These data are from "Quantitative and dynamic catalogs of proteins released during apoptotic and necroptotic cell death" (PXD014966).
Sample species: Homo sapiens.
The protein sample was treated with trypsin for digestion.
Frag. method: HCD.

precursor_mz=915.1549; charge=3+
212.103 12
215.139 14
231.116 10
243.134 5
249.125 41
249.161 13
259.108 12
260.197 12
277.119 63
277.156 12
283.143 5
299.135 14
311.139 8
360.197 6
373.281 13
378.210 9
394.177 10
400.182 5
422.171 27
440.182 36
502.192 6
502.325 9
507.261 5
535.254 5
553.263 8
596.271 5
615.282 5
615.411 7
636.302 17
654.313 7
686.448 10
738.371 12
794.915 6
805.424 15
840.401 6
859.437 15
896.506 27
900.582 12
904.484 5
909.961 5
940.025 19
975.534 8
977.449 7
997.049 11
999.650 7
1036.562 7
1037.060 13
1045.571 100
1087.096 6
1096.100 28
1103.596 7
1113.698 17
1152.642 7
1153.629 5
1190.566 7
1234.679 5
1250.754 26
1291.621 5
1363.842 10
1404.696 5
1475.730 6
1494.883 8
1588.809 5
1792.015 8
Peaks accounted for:
212.103  int PN
215.139  int LT
243.134  int LE
249.125  a2
249.161  int YL-28
259.108  b2-18
260.197  y2
277.119  b2
277.156  int YL
283.143  int FY-28
299.135  int PNS
311.139  int FY
373.281  y3
400.182  int TPNS
422.171  b3-18
440.182  b3
502.325  y4
535.254  b4-18
553.263  b4
596.271  int PNSPAE
615.411  y5
636.302  b5-18
654.313  b5
686.448  y6
896.506  y16^2
900.582  y8
940.025  y17^2
997.049  y18^2
999.650  y9
1036.562  y19-18^2
1037.060  y19-17^2
1045.571  y19^2
1087.096  y20-18^2
1096.100  y20^2
1113.698  y10
1152.642  y21^2
1250.754  y11
1363.842  y12
1494.883  y13
1792.015  y16
Potential peptides: {"EFYLTPNSPAEMLHNVTLALELLK": 0.99}
Mods: none; Molecular formula: C126H199N29O37S; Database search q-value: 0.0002; Protein match: Gamma-parvin (PARVG, Q9HBI0); Protein positions: 260-283; Observed mass: 2742.443 Da